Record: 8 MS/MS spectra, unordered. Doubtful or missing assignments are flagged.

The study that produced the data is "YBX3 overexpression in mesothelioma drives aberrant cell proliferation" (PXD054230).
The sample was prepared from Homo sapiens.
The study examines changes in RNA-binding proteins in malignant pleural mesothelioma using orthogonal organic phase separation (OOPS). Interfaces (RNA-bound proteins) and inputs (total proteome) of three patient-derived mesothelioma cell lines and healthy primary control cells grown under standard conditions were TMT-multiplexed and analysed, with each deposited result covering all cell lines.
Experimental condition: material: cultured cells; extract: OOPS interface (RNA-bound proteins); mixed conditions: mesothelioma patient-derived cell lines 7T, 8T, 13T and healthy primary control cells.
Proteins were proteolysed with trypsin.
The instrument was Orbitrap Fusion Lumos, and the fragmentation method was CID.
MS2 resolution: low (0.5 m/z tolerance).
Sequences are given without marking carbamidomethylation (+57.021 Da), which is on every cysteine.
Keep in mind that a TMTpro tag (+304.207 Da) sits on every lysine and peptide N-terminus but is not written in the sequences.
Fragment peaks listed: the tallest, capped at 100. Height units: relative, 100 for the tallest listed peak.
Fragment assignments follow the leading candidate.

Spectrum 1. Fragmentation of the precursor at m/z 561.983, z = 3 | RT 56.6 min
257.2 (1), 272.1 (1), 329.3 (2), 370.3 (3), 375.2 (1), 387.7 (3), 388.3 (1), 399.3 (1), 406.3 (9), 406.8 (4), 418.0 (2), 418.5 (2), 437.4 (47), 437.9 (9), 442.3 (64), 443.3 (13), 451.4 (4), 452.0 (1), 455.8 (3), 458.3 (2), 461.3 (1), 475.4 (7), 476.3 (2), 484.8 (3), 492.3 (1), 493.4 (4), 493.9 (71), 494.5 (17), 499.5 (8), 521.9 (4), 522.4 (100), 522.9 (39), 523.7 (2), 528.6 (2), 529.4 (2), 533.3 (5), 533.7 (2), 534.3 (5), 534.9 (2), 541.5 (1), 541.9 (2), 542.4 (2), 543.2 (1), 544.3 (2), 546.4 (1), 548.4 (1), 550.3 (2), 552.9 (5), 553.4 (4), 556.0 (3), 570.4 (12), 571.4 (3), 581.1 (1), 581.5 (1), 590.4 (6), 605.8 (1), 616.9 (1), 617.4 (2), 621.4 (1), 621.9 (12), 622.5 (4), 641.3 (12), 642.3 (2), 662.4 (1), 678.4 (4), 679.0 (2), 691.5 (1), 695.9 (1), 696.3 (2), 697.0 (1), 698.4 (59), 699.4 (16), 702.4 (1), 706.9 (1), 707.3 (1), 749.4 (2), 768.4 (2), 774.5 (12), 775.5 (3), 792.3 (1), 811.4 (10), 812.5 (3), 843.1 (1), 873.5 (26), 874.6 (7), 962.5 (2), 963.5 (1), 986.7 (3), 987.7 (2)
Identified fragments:
329.3,y3 +GPR
442.3,y4 +P(ox)
641.3,y6 +AQ
698.4,y7 +G
811.4,y8 +L
406.3,y8^2
455.8,y9^2 +V
475.4,b2 +GL
774.5,b5 +P(ox)GE
873.5,b6 +V
437.4,b6^2
986.7,b7 +L
493.9,b7^2
522.4,b8^2 +G
621.9,b10^2 +AQ
678.4,b11^2 +P(ox)
617.4,a4
570.4,y5 or b3-H2O
443.3,y4+i
476.3,b2+i
642.3,y6+i
699.4,y7+i
775.5,b5+i
812.5,y8+i
874.6,b6+i
987.7,b7+i
Match: GLP(ox)GEVLGAQP(ox)GPR - moderate
Precursor neutral mass: 1682.927 Da

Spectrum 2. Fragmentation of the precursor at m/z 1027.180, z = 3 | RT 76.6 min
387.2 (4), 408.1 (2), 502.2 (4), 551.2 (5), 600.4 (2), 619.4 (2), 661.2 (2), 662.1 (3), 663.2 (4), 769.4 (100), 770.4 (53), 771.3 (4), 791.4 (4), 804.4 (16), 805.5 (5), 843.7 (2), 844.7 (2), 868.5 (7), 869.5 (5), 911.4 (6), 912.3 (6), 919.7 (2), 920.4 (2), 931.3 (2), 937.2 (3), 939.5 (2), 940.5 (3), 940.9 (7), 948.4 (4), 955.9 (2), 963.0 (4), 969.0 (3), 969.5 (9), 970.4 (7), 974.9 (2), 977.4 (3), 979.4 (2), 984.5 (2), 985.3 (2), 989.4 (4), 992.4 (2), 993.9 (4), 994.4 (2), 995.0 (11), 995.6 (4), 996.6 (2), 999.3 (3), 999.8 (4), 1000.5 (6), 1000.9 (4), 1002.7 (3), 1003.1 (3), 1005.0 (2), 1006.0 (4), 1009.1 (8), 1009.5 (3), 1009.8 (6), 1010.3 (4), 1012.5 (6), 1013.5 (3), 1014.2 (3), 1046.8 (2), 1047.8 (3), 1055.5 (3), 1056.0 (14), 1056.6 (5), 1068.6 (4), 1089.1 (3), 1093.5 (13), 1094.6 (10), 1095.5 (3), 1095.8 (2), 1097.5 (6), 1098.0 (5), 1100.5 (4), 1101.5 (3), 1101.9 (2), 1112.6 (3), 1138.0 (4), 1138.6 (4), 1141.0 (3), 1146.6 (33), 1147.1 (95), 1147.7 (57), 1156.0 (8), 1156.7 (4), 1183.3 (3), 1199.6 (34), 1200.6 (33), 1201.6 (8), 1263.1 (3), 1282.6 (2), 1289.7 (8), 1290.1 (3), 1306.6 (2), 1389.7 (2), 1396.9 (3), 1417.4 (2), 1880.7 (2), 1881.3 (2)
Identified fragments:
387.2,y3 +PDR
502.2,y4 +D
769.4,y7 +PGL
868.5,y8 +V
969.5,y9 +T
1068.6,y10 +V
940.5,y18^2
619.4,b3 +DAQ
804.4,b5 +GQ
1100.5,b8 +PQA
1199.6,b9 +V
1006.0,b17^2
1055.5,b18^2 +V
1146.6,b20-H2O^2
770.4,y7+i
805.5,b5+i
869.5,y8+i
1101.5,b8+i
Match: DAQGQPQAVPVAGDENEVTVPGLDPDR as its M+1 isotope - moderate; or DAQGQPQAVPVAGDEN(deam)EVTVPGLDPDR - very low
The 1 Da shift has two readings: isotope or deamidation.
Protein's organism: Homo sapiens | Precursor neutral mass: 3078.518 Da (M+1 peak)

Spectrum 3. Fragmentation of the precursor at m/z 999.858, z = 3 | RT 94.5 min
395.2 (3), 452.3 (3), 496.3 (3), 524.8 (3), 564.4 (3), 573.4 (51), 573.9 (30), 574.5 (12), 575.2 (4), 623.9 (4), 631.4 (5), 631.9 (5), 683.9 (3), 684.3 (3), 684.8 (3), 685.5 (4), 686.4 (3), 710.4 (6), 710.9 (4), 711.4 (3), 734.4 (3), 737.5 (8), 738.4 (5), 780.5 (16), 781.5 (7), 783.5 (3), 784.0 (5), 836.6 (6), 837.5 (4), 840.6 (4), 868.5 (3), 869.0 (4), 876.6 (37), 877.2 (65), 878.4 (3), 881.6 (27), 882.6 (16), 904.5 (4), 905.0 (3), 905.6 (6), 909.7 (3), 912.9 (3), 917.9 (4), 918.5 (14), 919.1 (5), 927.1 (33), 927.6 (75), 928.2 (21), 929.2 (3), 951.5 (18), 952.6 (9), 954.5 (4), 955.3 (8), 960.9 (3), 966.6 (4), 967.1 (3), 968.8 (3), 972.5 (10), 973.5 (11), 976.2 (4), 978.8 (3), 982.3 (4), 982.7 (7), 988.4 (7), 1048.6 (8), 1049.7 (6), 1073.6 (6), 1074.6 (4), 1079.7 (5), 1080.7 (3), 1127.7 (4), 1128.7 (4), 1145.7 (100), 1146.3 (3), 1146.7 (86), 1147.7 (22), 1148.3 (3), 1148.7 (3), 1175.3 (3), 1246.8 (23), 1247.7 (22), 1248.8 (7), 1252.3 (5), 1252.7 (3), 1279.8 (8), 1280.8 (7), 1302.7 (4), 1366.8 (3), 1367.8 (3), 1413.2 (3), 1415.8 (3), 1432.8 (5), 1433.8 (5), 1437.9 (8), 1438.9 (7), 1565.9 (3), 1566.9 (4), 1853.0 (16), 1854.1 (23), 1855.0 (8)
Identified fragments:
395.2,y3 +GYR
496.3,y4 +T
737.5,y6 +QL
836.6,y7 +V
951.5,y8 +N(deam)
1048.6,y9 +P
524.8,y9^2
1145.7,y10 +P
573.4,y10^2
1246.8,y11 +T
623.9,y11^2
1432.8,y12 +W
452.3,b1 +F
780.5,b4 +TQV
881.6,b5 +T
978.8,b6 +P
1079.7,b7 +T
1279.8,b9 +SL
1366.8,b10 +S
1437.9,b11 +A
1565.9,b12 +Q
783.5,b12^2
876.6,b13^2 +W
1853.0,b14 +T
927.1,b14^2
1127.7,y10-H2O
1415.8,y12-NH3
966.6,b15-H2O^2
781.5,b4+i
837.5,y7+i
882.6,b5+i
952.6,y8+i
1049.7,y9+i
1080.7,b7+i
1247.7,y11+i
1280.8,b9+i
1433.8,y12+i
1438.9,b11+i
1566.9,b12+i
Match: FTQVTPTSLSAQWTPPN(deam)VQLTGYR - moderate; or FTQVTPTSLSAQWTPPNVQ(deam)LTGYR - very low
Too few site-determining ions to place the modification firmly.
Protein's organism: Homo sapiens | Precursor neutral mass: 2996.552 Da

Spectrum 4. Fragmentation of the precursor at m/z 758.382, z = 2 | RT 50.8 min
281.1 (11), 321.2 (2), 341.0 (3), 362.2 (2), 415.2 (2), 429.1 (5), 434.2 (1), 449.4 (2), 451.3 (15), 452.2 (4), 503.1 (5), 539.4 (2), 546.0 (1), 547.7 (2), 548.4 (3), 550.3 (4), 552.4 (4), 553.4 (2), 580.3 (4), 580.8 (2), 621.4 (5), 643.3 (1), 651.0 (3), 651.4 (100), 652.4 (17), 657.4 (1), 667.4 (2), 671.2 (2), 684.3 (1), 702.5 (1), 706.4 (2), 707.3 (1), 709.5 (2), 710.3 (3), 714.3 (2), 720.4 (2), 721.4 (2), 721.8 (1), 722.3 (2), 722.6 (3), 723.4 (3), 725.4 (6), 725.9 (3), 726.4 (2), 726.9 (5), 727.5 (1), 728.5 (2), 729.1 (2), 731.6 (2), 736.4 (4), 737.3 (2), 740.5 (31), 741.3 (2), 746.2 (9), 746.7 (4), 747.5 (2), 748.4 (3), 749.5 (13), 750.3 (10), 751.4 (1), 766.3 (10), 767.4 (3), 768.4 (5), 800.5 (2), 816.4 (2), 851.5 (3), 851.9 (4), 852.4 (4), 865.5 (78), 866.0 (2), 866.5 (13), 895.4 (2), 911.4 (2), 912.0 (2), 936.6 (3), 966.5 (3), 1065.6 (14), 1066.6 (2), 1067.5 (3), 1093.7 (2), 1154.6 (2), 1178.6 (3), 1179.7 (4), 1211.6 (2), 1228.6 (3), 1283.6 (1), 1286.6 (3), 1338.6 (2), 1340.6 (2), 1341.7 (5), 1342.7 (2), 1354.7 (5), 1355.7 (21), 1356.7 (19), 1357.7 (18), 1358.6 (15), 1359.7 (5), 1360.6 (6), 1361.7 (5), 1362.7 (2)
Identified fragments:
451.3,y3 +YLR
580.3,y4 +E
651.4,y5 +A
766.3,y6 +N(deam)
966.5,y8 +AE
1067.5,y9 +T
1154.6,y10 +S
449.4,b2 +GS
550.3,b3 +T
621.4,b4 +A
865.5,b6 +EN(deam)
936.6,b7 +A
1065.6,b8 +E
1228.6,b9 +Y
1341.7,b10 +L
748.4,y6-H2O
749.5,p-H2O^2
452.2,y3+i
652.4,y5+i
767.4,y6+i
1066.6,b8+i
1342.7,b10+i
Match: GSTAEN(deam)AEYLR - very high
Mods: deamidation on N6 | Calculated mass: 1514.7537 Da | Matched intensity: 48% | Protein's organism: Homo sapiens | Precursor neutral mass: 1514.749 Da

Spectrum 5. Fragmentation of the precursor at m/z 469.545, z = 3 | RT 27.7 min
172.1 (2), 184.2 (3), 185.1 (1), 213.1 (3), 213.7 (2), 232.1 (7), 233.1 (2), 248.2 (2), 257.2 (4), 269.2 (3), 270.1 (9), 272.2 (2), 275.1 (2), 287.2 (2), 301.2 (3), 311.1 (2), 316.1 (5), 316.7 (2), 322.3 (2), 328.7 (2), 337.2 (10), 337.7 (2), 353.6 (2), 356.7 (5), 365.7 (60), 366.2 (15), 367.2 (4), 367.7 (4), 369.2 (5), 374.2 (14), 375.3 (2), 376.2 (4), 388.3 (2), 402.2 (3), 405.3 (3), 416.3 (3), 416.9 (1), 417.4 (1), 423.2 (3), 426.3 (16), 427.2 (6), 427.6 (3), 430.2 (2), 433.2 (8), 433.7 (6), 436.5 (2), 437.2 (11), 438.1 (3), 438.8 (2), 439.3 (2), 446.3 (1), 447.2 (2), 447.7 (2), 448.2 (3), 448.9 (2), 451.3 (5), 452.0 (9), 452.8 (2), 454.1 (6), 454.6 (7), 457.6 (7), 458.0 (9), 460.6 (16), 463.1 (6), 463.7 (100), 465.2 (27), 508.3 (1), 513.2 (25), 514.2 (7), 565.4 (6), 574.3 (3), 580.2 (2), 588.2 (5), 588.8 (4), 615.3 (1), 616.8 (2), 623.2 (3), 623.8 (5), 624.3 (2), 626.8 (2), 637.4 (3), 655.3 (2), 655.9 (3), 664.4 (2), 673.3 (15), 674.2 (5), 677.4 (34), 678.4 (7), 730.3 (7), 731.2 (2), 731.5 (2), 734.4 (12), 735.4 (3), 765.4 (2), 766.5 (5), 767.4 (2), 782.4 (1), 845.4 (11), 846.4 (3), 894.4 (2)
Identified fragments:
232.1,y2 +GR
369.2,y3 +H
426.3,y4 +G
513.2,y5 +S
257.2,y5^2
673.3,y6 +C
337.2,y6^2
730.3,y7 +G
365.7,y7^2
845.4,y8 +N(deam)
423.2,y8^2
465.2,b1 +C
677.4,b3 +PN(deam)
734.4,b4 +G
894.4,b5 +C
616.8,b9^2
463.7,p-H2O^3
427.2,y4+i
514.2,y5+i
674.2,y6+i
678.4,b3+i
731.2,y7+i
735.4,b4+i
846.4,y8+i
Match: CPN(deam)GCSGHGR - very high
Mods: deamidation on N3 | Calculated mass: 1405.6152 Da | Matched intensity: 57% | Protein's organism: Homo sapiens | Precursor neutral mass: 1405.613 Da

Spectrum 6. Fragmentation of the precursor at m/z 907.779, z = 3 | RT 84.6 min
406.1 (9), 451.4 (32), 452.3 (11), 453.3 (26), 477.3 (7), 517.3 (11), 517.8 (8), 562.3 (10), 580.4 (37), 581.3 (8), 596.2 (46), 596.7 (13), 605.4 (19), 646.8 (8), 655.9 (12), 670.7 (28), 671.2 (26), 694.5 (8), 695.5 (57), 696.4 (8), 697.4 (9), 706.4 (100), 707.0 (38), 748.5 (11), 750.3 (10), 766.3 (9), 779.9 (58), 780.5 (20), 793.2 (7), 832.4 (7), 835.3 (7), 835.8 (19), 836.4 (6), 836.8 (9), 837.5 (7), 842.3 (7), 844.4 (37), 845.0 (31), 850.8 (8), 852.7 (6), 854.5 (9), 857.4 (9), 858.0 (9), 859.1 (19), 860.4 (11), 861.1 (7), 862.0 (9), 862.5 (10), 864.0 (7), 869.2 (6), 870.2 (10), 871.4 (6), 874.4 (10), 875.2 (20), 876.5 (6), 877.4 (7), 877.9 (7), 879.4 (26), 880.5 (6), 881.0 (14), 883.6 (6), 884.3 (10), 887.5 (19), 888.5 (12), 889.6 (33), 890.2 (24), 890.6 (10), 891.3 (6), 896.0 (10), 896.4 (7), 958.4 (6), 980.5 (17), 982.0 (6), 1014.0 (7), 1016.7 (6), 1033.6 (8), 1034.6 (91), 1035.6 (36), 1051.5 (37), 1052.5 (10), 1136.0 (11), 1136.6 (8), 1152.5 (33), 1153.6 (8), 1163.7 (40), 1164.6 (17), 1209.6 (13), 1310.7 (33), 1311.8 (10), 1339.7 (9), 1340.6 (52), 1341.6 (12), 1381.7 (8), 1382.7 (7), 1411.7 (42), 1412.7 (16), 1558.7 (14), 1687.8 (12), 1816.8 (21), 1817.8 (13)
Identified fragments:
451.4,y1 +K
580.4,y2 +E
695.5,y3 +D
453.3,y5^2 +PI
1034.6,y6 +E
517.8,y6^2
1163.7,y7 +E
1310.7,y8 +F
655.9,y8^2
1381.7,y9 +A
750.3,b4
879.4,b5 +E
980.5,b6 +T
1051.5,b7 +A
1152.5,b8 +T
1209.6,b9 +G
1340.6,b10 +M
670.7,b10^2
1411.7,b11 +A
706.4,b11^2
1558.7,b12 +F
779.9,b12^2
1687.8,b13 +E
844.4,b13^2
1816.8,b14 +E
1014.0,b16^2 +PI
1136.0,b18^2 +DE
562.3,y2-H2O
887.5,y5-H2O
1016.7,y6-H2O
1033.6,b7-H2O
596.2,b9-H2O^2
697.4,b11-H2O^2
835.3,b13-H2O^2
605.4,b3-NH3 or b9^2
862.5,y13-H2O^2 or b5-NH3
452.3,y1+i
581.3,y2+i
696.4,y3+i
880.5,b5+i
1035.6,y6+i
1052.5,b7+i
1153.6,b8+i
1164.6,y7+i
1311.8,y8+i
1341.6,b10+i
1382.7,y9+i
1412.7,b11+i
1817.8,b14+i
Match: MN(deam)AQETATGMAFEEPIDEK - high; or MNAQ(deam)ETATGMAFEEPIDEK - very low
Too few site-determining ions to place the modification firmly.
Mods: deamidation on N2 | Calculated mass: 2720.3170 Da | Matched intensity: 67% | Protein's organism: Homo sapiens | Precursor neutral mass: 2720.315 Da

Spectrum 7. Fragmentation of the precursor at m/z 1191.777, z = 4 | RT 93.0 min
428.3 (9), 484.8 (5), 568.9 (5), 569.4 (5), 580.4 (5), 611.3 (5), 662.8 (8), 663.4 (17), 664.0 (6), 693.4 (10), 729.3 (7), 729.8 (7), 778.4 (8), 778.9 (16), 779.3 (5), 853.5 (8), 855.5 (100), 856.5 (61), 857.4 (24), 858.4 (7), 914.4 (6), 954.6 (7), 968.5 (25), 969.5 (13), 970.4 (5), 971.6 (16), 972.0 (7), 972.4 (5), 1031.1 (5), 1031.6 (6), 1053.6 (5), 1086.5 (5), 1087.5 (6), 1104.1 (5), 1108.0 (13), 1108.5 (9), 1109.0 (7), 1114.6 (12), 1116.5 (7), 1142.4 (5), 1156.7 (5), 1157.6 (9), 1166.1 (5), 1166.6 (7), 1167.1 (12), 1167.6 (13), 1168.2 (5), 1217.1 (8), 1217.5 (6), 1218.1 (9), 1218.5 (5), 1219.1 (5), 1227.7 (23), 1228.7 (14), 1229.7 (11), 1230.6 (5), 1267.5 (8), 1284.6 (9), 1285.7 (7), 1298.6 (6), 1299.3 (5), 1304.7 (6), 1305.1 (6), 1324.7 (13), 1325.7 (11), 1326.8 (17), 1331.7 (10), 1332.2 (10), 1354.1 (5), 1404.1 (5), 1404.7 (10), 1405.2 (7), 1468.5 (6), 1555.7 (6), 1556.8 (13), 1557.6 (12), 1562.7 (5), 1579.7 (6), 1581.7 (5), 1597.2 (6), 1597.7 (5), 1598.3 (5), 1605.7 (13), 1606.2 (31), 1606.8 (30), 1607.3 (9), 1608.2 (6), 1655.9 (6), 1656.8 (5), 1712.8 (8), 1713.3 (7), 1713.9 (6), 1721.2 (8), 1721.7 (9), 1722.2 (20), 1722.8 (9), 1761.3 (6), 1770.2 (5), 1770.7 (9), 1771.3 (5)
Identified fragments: -
Match: no peptide assigned
Precursor neutral mass: 4763.079 Da

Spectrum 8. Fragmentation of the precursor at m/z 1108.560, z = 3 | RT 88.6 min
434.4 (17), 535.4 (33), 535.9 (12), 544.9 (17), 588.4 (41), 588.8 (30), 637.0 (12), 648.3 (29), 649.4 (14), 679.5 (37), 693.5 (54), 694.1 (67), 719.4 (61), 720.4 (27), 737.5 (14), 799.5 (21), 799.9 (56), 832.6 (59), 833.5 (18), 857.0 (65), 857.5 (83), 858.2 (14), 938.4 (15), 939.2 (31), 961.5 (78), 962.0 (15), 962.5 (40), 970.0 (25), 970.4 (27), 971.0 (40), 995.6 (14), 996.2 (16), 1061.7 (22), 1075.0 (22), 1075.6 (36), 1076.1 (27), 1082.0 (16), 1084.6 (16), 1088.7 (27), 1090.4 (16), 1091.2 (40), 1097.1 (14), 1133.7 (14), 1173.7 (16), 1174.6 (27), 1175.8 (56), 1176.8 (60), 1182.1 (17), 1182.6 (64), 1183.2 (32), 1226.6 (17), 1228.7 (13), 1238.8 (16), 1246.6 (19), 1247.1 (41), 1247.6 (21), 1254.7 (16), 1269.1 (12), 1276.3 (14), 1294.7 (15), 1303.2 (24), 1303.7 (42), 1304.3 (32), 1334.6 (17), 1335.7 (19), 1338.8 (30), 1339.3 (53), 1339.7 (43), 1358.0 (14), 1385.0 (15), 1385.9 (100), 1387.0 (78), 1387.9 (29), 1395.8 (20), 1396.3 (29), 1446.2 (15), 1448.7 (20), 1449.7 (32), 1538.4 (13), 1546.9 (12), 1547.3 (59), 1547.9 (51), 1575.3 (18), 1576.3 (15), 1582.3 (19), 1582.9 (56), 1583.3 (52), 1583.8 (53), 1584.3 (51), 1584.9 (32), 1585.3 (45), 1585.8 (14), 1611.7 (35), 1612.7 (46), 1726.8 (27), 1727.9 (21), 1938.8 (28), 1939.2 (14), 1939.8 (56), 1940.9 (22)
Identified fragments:
434.4,y4
535.4,y5 +T
648.3,y6 +L
719.4,y7 +A
832.6,y8 +L
961.5,y9 +E
1174.6,y11 +NV
1334.6,y12 +C
1448.7,y13 +N
1611.7,y14 +Y
1726.8,y15 +D
1938.8,y17 +PD
970.4,y17^2
1075.0,y19^2 +PL
737.5,b1 +K
1088.7,b4 +STY
544.9,b4^2
1175.8,b5 +S
637.0,b6^2 +P
1385.9,b7 +L
693.5,b7^2
799.5,b9^2 +PD
857.0,b10^2 +D
995.6,b12^2 +YN
1182.1,b15^2 +CNV
1247.1,b16^2 +E
1303.2,b17^2 +L
1338.8,b18^2 +A
1446.2,b20^2 +LT
1546.9,b22^2 +SD
1575.3,b23^2 +G
649.4,y6+i
720.4,y7+i
833.5,y8+i
1387.0,b7+i
1727.9,y15+i
Match: KSTYSPLPDDYNCNVELALTSDGR - very high
Mods: only the fixed ones | Calculated mass: 3322.6637 Da | Matched intensity: 37% | Protein's organism: Homo sapiens | Precursor neutral mass: 3322.658 Da